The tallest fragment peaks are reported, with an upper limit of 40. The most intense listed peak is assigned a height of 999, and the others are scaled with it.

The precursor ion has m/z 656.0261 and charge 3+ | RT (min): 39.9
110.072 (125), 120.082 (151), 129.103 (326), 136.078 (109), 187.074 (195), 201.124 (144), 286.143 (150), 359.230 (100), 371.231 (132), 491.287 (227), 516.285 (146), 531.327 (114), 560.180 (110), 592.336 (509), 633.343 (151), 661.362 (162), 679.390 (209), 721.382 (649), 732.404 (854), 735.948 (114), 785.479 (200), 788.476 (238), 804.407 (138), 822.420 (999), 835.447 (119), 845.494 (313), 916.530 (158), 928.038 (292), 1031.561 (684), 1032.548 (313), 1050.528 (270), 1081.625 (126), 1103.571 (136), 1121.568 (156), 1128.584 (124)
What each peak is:
110.07,imm. H
129.10,y1-H2O
187.07,int(DA)
201.12,int(SL)
286.14,int(VDA)
491.29,y5
516.29,b10^2+
592.34,y6
633.34,int(PHLVDA)
661.36,b6
721.38,y7
732.40,b7
804.41,y8-H2O
822.42,y8
845.49,b8
916.53,b9
1031.56,b10
1050.53,y10
1103.57,y11-H2O
1121.57,y11
Sequence: VPHLVDAIADLTETGSSLK 99%
Chemical formula: C86H144N22O30
Precursor mass error: +7.4 ppm
Bonds covered: 9 of 18
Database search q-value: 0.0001

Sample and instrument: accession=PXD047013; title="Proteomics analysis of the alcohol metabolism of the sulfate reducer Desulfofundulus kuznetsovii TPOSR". Taxonomy: Desulfofundulus sp. TPOSR. Conditions of this sample: strain: TPOSR (DSM 110707); genome: GCF_011393055.1; material: cells; treatment: lactate (20 mM) as electron donor; time: mid-exponential phase. For digestion, trypsin was used. Instrument: Orbitrap Exploris 480 (fragmentation by HCD).